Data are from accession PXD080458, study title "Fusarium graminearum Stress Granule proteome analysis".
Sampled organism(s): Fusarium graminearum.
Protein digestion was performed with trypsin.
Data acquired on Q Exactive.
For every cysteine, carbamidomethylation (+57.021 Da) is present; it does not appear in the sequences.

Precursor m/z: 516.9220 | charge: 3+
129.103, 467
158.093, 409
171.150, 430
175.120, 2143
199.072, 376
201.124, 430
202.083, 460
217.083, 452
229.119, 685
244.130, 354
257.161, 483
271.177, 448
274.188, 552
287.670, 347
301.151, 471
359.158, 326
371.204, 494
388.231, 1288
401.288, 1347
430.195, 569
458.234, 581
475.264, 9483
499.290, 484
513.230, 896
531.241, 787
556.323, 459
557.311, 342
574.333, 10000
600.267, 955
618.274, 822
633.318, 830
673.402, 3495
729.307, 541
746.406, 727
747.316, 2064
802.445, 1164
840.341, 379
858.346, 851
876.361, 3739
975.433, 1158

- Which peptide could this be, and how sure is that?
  {"KDDATSEEVVSNVR": "high"}

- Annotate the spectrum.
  {"y1 +R": 175.120, "y2 +V": 274.188, "y3 +N": 388.231, "y4 +S": 475.264, "y5 +V": 574.333, "y5++": 287.670, "y6 +V": 673.402, "y7 +E": 802.445, "b2 +KD": 244.130, "b3 +D": 359.158, "b4 +A": 430.195, "b5 +T": 531.241, "b6 +S": 618.274, "b7 +E": 747.316, "b8 +E": 876.361, "b9 +V": 975.433, "y1-NH3": 158.093, "y2-NH3": 257.161, "y3-NH3": 371.204, "y4-NH3": 458.234, "y5-H2O": 556.323, "y5-NH3": 557.311, "b5-H2O": 513.230, "b6-H2O": 600.267, "b7-H2O": 729.307, "b8-H2O": 858.346, "internal SE-H2O": 199.072, "internal EV-CO": 201.124, "internal SN": 202.083, "internal SE": 217.083, "internal EV": 229.119, "internal VSN": 301.151}

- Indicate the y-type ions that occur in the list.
  y1, y2, y3, y4, y5, y6 and y7.

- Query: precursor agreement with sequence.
  By calculation the m/z is 516.9215, which means an error of +0.9 ppm.

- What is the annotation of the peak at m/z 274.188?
  The annotation at m/z 274.188 is y2, which stands for the last 2 residues (VR), charge 1+.